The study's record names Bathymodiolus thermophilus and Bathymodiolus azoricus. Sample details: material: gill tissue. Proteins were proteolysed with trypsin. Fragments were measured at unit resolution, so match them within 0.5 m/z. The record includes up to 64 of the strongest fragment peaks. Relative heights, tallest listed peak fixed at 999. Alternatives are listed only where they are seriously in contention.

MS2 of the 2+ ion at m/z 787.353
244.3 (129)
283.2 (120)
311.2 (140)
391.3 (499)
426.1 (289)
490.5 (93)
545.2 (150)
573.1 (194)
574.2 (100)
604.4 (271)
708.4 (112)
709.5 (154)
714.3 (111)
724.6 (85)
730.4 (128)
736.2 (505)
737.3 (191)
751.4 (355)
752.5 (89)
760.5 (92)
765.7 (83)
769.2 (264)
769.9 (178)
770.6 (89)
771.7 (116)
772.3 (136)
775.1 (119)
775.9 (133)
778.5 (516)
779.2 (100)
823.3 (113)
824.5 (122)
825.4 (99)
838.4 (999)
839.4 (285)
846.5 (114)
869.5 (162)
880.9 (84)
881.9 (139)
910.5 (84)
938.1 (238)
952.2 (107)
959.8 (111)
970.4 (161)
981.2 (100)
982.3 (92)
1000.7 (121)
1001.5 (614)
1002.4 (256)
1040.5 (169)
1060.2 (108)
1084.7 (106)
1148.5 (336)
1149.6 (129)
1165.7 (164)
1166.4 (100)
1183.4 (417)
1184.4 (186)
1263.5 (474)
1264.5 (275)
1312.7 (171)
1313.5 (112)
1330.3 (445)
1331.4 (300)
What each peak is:
838.4: y7+
1001.5: y8+
778.5: prec-H2O++
736.2: b5+
391.3: y3+
1263.5: y10+
1330.3: b10+
1183.4: b9+
751.4: y6+
1148.5: y9+
1331.4: b10+ isotope
426.1: b3+
839.4: y7+ isotope
1264.5: y10+ isotope
604.4: y5+
1002.4: y8+ isotope
573.1: b4+
737.3: b5+ isotope
1184.4: b9+ isotope
970.4: b7+
545.2: a4+
311.2: b2+
244.3: y2+
1149.6: y9+ isotope
283.2: a2+
823.3: b6+
708.4: a5+
1313.5: b10-NH3+
952.2: b7-H2O+
752.5: y6+ isotope
Putative peptide: FYDFYSFNVM[Oxidation]PK [0.99]
Explained intensity: 67%
Observed mass: 1572.691 Da
Order not shown by the fragments: F1-Y2, N8-V9, P11-K12